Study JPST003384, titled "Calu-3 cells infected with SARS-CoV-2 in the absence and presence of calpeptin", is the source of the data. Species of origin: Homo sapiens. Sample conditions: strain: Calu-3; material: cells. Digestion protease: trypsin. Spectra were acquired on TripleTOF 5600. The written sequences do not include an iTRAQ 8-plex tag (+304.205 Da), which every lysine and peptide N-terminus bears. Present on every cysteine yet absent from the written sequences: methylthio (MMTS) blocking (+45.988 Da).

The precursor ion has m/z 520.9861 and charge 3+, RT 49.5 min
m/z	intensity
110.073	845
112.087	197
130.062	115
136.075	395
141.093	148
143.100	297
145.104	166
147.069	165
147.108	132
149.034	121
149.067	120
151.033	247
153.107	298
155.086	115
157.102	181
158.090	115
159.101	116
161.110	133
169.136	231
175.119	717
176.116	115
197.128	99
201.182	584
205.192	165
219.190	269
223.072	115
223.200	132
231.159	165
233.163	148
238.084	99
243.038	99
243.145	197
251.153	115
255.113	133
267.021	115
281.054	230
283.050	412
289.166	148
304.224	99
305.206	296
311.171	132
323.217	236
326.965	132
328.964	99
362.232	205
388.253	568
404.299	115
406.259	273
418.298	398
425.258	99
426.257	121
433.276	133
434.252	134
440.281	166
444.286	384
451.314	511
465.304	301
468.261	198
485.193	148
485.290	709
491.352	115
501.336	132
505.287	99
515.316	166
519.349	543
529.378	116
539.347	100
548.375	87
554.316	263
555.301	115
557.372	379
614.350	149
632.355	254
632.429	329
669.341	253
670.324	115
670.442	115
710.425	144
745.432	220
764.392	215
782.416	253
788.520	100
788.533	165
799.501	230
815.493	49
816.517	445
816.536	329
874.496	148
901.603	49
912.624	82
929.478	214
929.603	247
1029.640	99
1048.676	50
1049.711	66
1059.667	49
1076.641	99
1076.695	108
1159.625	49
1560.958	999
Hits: {"RLLELFPVNR": "90%"}
PTMs: only the fixed ones
Theoretical neutral mass: 1559.9455 Da
Bond coverage: 6 of 9
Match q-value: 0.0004
Protein: eIF5-mimic protein 1 (BZW2, Q9Y6E2)
Observed mass: 1559.936 Da
Order taken from the database: L2-E4, P7-V8
Peaks accounted for:
1560.958: p
175.119: y1
485.290: y4
816.517: b4
557.372: b2-17
465.304: b5^2+
632.355: y5
929.603: b5
799.501: b4-17
745.432: y6
468.261: y4-17
112.087: R-17 immonium
243.145: y4^2+
515.316: p-17^3+
231.159: b1^2+
788.533: a4
289.166: y2
311.171: int PVN
158.090: y1-17
1076.695: b6
1048.676: a6
1059.667: b6-17